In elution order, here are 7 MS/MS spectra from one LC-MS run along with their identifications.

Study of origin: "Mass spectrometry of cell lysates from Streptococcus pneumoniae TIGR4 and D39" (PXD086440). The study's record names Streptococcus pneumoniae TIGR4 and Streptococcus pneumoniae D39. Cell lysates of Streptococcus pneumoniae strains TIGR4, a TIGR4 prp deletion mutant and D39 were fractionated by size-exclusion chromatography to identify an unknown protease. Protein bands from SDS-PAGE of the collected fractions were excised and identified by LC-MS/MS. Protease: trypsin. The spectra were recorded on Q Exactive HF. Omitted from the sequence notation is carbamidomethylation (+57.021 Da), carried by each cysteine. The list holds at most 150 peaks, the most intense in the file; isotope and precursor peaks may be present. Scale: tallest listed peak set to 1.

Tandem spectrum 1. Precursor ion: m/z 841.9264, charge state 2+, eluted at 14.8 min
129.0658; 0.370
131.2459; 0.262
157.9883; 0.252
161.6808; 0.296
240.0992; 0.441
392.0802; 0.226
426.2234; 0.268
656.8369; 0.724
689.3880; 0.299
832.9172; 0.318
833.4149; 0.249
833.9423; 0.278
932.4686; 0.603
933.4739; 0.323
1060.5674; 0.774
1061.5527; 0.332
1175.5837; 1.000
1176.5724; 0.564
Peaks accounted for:
129.0658  int AG
240.0992  b2-18
656.8369  y12^2
689.3880  y7
832.9172  precursor-18^2
833.4149  precursor-18^2 13C
932.4686  y9
933.4739  y9 13C
1060.5674  y10
1175.5837  y11
Sequence: EQLHDKNETATIAGR
Match probability: 90%
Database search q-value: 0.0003
Taxon: Streptococcus pneumoniae

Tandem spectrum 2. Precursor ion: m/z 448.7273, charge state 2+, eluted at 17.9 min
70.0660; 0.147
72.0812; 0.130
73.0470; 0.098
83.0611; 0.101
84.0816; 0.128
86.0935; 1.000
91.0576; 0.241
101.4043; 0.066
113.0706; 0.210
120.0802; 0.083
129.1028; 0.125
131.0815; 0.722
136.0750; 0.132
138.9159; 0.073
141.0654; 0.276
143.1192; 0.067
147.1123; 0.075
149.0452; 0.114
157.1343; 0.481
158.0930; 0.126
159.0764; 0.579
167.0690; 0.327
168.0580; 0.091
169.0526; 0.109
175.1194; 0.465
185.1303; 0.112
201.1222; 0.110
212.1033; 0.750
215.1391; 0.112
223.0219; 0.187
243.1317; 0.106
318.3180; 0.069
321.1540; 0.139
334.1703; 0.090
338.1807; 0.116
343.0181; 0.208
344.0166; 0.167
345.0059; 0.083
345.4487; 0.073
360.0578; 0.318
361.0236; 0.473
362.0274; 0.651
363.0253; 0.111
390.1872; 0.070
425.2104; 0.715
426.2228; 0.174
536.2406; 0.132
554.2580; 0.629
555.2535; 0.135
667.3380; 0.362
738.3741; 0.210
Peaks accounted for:
86.0935  imm L/I
131.0815  a2
136.0750  imm Y
141.0654  b2-18
158.0930  y1-17
159.0764  b2
175.1194  y1
212.1033  b3-18
215.1391  int LE-28
243.1317  int LE
321.1540  y2-17
334.1703  y5^2
338.1807  y2
425.2104  y3
536.2406  y4-18
554.2580  y4
667.3380  y5
738.3741  y6
Sequence: ASALESYR
Match probability: 99%
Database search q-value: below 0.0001
Taxon: Streptococcus pneumoniae

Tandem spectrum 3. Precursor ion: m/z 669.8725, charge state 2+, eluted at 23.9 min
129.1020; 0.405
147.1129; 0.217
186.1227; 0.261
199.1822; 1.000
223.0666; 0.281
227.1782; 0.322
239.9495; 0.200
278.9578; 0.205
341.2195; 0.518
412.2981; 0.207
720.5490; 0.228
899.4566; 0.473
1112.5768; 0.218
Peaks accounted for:
129.1020  y1-18
147.1129  y1
186.1227  y2-18
199.1822  a2
227.1782  b2
341.2195  b3
899.4566  y8
1112.5768  y10
Sequence: LINVVETHQTGK
Match probability: 90%
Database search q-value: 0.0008
Taxon: Streptococcus pneumoniae

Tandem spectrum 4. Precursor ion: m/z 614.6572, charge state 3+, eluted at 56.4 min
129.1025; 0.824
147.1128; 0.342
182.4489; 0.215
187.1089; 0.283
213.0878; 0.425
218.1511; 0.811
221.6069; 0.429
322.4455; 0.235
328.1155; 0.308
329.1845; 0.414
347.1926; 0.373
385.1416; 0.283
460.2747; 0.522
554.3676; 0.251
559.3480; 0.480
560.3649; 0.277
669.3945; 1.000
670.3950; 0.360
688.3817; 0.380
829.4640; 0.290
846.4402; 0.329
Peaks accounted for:
129.1025  y1-18
147.1128  y1
213.0878  int DP
218.1511  y2
328.1155  int DPD
329.1845  y3-18
347.1926  y3
460.2747  y4
554.3676  b6
559.3480  y5
669.3945  b7
670.3950  b7 13C
688.3817  y6
846.4402  y8
Sequence: KLLAGADPDDGTEVIEAK
Match probability: 99%
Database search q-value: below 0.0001
Taxon: Streptococcus pneumoniae

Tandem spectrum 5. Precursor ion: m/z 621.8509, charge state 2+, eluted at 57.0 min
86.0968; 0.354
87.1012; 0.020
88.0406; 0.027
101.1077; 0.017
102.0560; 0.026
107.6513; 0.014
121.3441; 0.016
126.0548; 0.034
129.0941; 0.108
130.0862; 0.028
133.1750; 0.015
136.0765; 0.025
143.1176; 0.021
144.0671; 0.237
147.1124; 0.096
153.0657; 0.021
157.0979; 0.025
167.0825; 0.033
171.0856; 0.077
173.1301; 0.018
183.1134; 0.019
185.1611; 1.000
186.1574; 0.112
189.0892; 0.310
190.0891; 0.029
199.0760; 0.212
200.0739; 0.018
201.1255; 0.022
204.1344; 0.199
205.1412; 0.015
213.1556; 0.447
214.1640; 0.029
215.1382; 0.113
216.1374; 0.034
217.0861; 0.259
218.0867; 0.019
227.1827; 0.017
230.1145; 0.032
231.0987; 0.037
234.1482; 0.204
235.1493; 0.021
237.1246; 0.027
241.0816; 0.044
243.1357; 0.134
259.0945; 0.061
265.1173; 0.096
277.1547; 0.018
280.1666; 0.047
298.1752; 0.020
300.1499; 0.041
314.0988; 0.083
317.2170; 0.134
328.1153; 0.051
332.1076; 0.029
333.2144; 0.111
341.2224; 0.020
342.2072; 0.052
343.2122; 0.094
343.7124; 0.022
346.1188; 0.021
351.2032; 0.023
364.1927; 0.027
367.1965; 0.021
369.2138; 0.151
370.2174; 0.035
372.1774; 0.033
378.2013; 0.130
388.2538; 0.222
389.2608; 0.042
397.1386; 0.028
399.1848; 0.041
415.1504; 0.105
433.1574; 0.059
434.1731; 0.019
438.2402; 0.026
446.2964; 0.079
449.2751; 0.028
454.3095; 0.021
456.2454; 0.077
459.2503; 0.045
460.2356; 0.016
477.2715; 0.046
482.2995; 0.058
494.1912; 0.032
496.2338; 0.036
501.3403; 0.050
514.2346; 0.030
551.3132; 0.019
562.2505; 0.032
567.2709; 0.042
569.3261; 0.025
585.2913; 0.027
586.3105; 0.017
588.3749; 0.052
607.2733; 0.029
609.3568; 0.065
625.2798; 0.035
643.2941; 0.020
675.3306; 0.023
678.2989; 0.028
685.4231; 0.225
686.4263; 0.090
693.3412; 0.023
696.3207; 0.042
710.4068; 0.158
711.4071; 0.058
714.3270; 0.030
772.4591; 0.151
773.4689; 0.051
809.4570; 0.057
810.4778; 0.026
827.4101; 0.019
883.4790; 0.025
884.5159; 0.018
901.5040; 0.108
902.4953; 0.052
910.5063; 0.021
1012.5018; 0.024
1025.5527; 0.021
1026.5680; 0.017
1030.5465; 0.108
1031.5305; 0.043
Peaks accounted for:
86.0968  imm L/I
87.1012  imm L/I 13C
101.1077  imm K
102.0560  imm E
130.0862  y1-17
147.1124  y1
204.1344  y2
213.1556  b2
280.1666  int PSI-18
298.1752  int PSI
317.2170  y3
342.2072  b3
343.2122  y7^2
343.7124  y7^2 13C
369.2138  int PSIA
370.2174  int PSIA 13C
372.1774  int LEE
388.2538  y4
389.2608  y4 13C
482.2995  int PSIAI
501.3403  y5
588.3749  y6
685.4231  y7
686.4263  y7 13C
772.4591  y8
773.4689  y8 13C
883.4790  y9-18
901.5040  y9
1030.5465  y10
Sequence: VLEESPSIAIGK
Match probability: 99%
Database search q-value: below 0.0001
Taxon: Streptococcus pneumoniae
Likely also present: DTDTVTYLVSK (2+, m/z 621.32): b3 332.1076, y3 333.2144, b4 433.1574, y4 446.2964, y5 609.3568, y6 710.4068, y9 1025.5527

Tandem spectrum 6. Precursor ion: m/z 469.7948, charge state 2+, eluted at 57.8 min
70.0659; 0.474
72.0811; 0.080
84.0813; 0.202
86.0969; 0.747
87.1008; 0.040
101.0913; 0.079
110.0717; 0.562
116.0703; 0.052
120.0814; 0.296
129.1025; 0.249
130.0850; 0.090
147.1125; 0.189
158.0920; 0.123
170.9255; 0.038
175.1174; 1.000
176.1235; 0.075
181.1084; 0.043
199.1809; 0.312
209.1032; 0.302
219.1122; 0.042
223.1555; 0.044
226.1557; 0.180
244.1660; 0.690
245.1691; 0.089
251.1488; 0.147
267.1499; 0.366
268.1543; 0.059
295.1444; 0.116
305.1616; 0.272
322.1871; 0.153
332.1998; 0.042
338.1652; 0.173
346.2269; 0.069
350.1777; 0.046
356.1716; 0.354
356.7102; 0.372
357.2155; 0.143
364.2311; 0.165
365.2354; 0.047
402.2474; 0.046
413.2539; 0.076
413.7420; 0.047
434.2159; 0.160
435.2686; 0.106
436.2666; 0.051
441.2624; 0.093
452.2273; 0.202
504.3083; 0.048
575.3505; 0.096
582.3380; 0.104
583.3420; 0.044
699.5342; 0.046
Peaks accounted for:
70.0659  imm P
84.0813  imm K-17
86.0969  imm L/I
87.1008  imm L/I 13C
110.0717  imm H
120.0814  imm F
129.1025  y1-18
130.0850  y1-17
147.1125  y1
181.1084  int HA-28
199.1809  a2
209.1032  int HA
219.1122  int AF
223.1555  int LH-28
226.1557  y2-18
244.1660  y2
245.1691  y2 13C
251.1488  int LH
322.1871  int LHA
346.2269  b3-18
356.1716  int HAF
356.7102  y6^2
357.2155  y6^2 13C
364.2311  b3
365.2354  b3 13C
413.2539  y7^2
435.2686  b4
504.3083  y4
575.3505  y5
582.3380  b5
583.3420  b5 13C
Sequence: LLHAFLPK
Match probability: 99%
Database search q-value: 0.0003
Taxon: Streptococcus pneumoniae

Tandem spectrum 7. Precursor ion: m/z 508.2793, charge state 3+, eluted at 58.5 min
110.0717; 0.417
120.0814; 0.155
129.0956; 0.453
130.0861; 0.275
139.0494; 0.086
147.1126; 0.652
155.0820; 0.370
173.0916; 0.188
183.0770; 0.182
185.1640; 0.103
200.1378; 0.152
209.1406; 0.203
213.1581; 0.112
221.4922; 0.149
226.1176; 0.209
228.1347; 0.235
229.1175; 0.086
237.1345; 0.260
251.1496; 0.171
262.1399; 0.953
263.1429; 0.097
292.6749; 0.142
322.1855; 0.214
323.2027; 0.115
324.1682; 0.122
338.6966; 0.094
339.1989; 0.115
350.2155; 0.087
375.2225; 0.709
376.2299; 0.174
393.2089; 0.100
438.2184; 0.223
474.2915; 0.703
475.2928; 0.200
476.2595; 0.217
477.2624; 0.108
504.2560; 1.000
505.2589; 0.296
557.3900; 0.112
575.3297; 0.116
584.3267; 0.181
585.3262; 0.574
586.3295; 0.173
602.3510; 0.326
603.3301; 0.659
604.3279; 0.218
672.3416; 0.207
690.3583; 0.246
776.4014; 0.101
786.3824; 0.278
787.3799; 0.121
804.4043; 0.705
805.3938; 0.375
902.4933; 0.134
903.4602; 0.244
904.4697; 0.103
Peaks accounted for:
110.0717  imm H
130.0861  y1-17
147.1126  y1
173.0916  a2
183.0770  b2-18
185.1640  int VL-28
200.1378  int VQ-28
209.1406  int HV-28
213.1581  int VL
228.1347  int VQ
229.1175  int LD
237.1345  int HV
251.1496  int IH
262.1399  y2
263.1429  y2 13C
292.6749  y5-18^2
322.1855  int AIH
324.1682  int HVS
350.2155  int IHV
375.2225  y3
474.2915  y4
475.2928  y4 13C
504.2560  b5-18
505.2589  b5-18 13C
585.3262  y5-17
586.3295  y5-17 13C
602.3510  y5
603.3301  b6-18
604.3279  b6-18 13C
690.3583  b7-18
804.4043  b8-18
902.4933  y8
903.4602  b9-18
904.4697  b9-18 13C
Sequence: EAAIHVSNVQVLDK
Match probability: 90%
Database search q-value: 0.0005
Taxon: Streptococcus pneumoniae